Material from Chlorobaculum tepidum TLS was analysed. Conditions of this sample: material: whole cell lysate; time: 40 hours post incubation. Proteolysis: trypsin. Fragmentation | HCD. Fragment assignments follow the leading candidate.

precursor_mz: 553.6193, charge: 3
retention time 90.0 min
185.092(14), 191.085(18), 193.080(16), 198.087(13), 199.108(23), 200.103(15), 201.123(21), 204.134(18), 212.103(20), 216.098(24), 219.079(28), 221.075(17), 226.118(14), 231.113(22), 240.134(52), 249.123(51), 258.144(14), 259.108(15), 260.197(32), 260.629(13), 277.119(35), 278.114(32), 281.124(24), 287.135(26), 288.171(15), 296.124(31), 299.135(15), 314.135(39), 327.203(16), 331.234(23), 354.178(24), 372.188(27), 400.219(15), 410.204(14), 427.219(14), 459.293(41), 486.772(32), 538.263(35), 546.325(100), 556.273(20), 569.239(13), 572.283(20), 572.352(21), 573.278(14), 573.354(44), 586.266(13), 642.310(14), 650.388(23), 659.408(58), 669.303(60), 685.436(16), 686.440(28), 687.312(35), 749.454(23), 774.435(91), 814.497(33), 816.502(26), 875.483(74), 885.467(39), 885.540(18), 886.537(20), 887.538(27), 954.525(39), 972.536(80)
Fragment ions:
mz,ion
260.20,y2
331.23,y3
459.29,y5
546.33,y6
659.41,y7
774.44,y8
875.48,y9
972.54,y10
486.77,y10 2+
258.14,b2
372.19,b3
556.27,b5
687.31,b6
954.53,y10-H2O
240.13,b2-H2O
354.18,b3-H2O
226.12,b4-H2O 2+
538.26,b5-H2O
669.30,b6-H2O
185.09,int. PS
191.09,int. SM-CO
198.09,int. SGA-H2O
199.11,int. PT
200.10,int. GAA
201.12,int. LS
212.10,int. NP
216.10,int. SGA
219.08,int. SM
281.12,int. NPS-H2O
287.14,int. SGAA
296.12,int. PTD-H2O
299.14,int. NPS
314.14,int. PTD
427.22,int. PTDL
Candidate: EKNPSMPTDLSGAALK
Match confidence: near certain
Could also be: none close
Chemical formula: C70H119N19O25S | Explained intensity: 64% | Bond coverage: 11 of 15 | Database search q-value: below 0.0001 | Organism: Chlorobaculum tepidum | Order not fixed by the main ion series: E1-K2, P4-S5, G12-A13, L15-K16